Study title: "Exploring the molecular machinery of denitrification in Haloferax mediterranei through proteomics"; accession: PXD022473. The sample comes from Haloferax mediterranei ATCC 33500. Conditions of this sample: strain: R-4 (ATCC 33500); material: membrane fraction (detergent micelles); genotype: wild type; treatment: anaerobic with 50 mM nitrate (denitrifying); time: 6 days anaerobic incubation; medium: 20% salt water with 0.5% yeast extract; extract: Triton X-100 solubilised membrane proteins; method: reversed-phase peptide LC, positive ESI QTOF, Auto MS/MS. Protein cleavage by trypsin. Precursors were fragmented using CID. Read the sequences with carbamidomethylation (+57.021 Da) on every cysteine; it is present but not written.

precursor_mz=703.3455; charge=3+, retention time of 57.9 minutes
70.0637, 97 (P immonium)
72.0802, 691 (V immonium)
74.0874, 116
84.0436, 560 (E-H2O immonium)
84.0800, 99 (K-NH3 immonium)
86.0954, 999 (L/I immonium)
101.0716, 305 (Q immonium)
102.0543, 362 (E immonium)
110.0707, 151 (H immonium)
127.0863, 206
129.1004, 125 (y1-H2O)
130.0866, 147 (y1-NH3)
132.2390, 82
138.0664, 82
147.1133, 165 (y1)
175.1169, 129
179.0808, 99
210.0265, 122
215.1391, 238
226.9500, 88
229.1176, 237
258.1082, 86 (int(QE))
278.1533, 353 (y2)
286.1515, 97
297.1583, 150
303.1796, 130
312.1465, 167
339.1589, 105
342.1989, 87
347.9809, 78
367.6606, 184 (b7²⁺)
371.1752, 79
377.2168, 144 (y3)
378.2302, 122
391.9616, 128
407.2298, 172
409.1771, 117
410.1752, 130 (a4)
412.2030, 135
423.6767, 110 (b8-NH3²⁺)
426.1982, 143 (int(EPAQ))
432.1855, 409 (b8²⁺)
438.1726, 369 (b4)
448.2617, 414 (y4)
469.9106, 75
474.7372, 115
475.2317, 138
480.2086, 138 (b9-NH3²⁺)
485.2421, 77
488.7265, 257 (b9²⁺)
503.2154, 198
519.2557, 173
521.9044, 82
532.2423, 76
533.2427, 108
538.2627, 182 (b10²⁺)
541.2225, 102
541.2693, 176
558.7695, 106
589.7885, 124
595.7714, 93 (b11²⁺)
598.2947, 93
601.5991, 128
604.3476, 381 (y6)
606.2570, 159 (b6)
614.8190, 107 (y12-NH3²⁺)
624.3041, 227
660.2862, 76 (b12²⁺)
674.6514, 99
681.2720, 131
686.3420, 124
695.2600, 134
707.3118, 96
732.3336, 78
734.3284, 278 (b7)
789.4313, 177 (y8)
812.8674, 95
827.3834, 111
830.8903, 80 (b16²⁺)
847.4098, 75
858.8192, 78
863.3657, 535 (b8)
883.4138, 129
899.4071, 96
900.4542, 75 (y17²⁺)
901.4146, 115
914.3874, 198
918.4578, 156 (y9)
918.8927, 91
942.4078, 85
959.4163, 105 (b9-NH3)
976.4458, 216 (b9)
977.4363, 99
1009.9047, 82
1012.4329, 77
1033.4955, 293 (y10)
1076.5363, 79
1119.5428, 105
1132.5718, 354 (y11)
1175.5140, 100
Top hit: HNGEPAQEIVDEGQGVAVMK
Confidence: 0.90
Modified residues: none | Elemental formula: C88H142N26O32S | Precursor error: +6.8 ppm | Explained intensity: 57% | Bonds covered: 14 of 19 | Organism: Haloferax mediterranei